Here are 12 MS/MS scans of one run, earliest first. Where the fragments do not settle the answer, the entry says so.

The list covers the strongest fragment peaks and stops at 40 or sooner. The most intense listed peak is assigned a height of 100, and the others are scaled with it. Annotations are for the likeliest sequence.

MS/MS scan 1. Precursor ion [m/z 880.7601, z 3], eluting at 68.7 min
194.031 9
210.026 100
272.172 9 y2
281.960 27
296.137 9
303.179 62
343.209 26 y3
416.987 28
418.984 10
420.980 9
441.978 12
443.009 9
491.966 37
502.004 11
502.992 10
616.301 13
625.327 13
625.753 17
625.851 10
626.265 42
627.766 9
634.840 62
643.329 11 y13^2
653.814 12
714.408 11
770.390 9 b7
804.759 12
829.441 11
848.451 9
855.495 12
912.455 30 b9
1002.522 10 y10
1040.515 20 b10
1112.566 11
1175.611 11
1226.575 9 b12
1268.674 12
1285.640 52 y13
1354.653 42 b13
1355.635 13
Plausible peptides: {"AEDRVAQAAQADQPDASTETAAVAPR as its M+1 isotope": 0.90}
Backbone bonds with an ion: 8 of 25; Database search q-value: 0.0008; Neutral mass: 2639.258 Da (M+1 peak)

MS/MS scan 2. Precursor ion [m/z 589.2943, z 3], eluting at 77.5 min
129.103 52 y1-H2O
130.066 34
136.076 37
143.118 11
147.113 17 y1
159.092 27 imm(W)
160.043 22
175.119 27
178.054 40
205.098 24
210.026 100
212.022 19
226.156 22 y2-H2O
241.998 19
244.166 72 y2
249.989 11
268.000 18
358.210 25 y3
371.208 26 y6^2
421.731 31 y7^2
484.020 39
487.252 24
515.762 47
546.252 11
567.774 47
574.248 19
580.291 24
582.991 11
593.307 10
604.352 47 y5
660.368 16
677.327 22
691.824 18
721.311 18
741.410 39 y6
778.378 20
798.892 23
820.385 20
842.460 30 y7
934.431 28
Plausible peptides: {"AWGEKFGM(ox)THFVNPK as its M+1 isotope": 0.55, "AW(ox)GEKFGMTHFVNPK as its M+1 isotope": 0.25, "none of these": 0.20}
Neutral mass: 1764.861 Da (M+1 peak)

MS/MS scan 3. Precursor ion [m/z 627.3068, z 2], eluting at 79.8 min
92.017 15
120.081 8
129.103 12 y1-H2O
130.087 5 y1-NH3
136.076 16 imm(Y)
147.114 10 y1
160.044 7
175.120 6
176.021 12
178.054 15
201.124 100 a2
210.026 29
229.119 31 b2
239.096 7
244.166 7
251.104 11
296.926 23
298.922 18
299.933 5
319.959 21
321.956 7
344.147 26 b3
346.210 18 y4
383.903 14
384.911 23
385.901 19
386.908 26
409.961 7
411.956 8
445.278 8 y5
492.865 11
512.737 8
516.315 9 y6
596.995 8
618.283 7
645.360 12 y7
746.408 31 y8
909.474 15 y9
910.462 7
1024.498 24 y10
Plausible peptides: {"DLDYTEAVGAAK as its M+1 isotope": 0.99}
Backbone bonds with an ion: 8 of 11; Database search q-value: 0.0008; Neutral mass: 1252.599 Da (M+1 peak)

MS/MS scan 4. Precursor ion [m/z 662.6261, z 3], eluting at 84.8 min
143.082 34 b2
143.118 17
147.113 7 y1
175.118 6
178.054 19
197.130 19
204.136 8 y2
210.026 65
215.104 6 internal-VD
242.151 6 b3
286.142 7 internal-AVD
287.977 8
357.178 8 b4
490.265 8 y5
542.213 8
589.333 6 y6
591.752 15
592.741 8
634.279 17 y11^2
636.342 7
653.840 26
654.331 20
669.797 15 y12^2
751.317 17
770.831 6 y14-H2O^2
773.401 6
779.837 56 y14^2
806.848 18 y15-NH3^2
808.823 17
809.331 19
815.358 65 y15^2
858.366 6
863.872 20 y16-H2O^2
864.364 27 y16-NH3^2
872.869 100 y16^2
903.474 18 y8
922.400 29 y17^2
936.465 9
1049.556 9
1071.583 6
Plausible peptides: {"AAVDAGYAPNDWQVGQTGK with a calcium ion in place of two protons (+37.947 Da); the site is not settled": 0.90}
Neutral mass: 1984.856 Da

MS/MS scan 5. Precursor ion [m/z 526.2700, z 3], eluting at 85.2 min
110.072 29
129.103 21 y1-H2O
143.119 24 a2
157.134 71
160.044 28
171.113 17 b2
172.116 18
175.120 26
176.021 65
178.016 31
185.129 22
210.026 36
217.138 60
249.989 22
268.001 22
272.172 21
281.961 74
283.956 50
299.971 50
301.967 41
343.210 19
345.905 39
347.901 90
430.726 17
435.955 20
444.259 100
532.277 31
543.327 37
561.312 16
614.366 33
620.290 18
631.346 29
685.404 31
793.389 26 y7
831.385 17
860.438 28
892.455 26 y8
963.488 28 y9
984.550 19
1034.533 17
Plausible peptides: {"LGGSLADAVSC(cam)NSVVK": 0.75, "none of these": 0.25}
Neutral mass: 1575.788 Da

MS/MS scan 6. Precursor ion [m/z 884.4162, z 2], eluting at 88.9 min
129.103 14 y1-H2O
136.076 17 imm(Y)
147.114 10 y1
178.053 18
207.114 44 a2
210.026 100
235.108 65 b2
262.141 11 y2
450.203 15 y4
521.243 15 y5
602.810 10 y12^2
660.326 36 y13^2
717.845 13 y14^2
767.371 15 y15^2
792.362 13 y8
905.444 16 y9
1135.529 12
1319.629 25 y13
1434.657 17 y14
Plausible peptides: {"AYVDN(deam)GNKLAAEAGMDK": 0.95}
Backbone bonds with an ion: 10 of 16; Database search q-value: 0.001; Neutral mass: 1766.818 Da

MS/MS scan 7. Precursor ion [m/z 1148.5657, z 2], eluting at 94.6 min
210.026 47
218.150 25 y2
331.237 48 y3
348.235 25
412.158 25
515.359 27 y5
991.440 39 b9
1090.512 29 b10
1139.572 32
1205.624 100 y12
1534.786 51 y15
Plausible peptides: {"DIMSEGKTEVGTTQMGDAIIAK as its M+1 isotope": 0.90}
Backbone bonds with an ion: 6 of 21; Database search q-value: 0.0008; Neutral mass: 2295.117 Da (M+1 peak)

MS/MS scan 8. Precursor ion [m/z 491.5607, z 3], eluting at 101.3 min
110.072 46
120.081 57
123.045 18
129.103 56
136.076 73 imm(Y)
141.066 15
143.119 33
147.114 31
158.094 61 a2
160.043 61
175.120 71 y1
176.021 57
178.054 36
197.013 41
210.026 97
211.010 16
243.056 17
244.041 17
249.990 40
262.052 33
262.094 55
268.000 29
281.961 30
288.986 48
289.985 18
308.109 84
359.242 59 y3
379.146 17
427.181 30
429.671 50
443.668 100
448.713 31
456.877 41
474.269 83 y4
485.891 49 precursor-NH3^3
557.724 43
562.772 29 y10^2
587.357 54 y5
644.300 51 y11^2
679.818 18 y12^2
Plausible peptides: {"NAYLDAAELDIAR, carrying a calcium ion in place of two protons (+37.947 Da) at an undetermined site": 0.90}
Neutral mass: 1471.660 Da

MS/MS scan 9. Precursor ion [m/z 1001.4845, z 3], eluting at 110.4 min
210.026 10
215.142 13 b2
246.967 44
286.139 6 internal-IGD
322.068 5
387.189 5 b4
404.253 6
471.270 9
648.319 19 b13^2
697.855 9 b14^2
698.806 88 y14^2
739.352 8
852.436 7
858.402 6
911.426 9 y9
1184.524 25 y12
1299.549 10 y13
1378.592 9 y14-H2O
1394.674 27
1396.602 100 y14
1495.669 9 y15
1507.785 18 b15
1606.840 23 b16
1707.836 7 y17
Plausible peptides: {"TIGDLGVSNDSHVVIVPN(deam)GTDSSEFGGATR": 0.90}
Backbone bonds with an ion: 9 of 29; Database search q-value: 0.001; Neutral mass: 3001.432 Da

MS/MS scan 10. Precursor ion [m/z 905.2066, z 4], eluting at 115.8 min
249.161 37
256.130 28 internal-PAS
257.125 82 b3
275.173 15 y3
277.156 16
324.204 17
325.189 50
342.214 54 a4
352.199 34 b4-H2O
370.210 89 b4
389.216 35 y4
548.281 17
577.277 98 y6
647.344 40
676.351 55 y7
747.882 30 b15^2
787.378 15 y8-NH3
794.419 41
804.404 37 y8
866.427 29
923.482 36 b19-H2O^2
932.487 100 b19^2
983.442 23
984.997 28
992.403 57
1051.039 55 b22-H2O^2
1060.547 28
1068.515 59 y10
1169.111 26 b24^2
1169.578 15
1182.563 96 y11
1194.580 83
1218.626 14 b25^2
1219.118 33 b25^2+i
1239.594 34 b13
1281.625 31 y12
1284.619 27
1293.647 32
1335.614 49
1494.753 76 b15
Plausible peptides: {"QAGIPIVN(deam)SDDGAVRNGVVPASFAVNYTQVGMNAGK": 0.50, "QAGIPIVNSDDGAVRN(deam)GVVPASFAVNYTQVGMNAGK": 0.30, "none of these": 0.20}
Neutral mass: 3616.797 Da

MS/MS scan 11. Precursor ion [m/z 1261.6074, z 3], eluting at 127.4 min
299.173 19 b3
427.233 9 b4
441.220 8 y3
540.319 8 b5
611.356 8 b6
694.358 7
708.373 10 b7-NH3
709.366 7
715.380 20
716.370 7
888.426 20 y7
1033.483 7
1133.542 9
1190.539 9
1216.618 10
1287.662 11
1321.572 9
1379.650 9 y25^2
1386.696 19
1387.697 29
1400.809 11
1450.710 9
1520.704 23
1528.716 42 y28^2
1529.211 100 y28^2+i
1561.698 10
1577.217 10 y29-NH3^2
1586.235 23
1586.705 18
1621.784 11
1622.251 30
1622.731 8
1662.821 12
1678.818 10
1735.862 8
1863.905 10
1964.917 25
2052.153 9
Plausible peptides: {"GQIQIANPNSSGTAYTTLATMVQLMGEDKGFDYMK as its M+2 isotope": 0.65, "GQIQIAN(deam)PNSSGTAYTTLATMVQLMGEDKGFDYMK as its M+1 isotope": 0.15, "GQIQIANPN(deam)SSGTAYTTLATMVQLMGEDKGFDYMK as its M+1 isotope": 0.10}
Neutral mass: 3781.800 Da (M+2 peak)

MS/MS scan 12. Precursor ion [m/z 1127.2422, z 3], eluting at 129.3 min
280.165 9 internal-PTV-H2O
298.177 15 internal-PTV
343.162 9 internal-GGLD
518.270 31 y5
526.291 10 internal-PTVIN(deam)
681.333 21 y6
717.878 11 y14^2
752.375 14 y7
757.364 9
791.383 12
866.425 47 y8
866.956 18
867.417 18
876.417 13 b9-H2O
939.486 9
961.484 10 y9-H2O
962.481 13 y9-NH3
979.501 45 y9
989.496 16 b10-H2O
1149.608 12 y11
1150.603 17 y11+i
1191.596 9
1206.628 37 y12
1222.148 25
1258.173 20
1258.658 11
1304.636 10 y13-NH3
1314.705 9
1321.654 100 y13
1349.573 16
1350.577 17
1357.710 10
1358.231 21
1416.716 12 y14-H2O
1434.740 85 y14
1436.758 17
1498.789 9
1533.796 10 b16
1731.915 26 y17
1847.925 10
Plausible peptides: {"TTTTSMVATLLDAGGLDPTVIN(deam)GGIINAYGTNAR": 0.90}
Backbone bonds with an ion: 11 of 33; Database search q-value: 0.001; Neutral mass: 3378.705 Da

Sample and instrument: Proteins were proteolysed with trypsin. The data come from Q Exactive.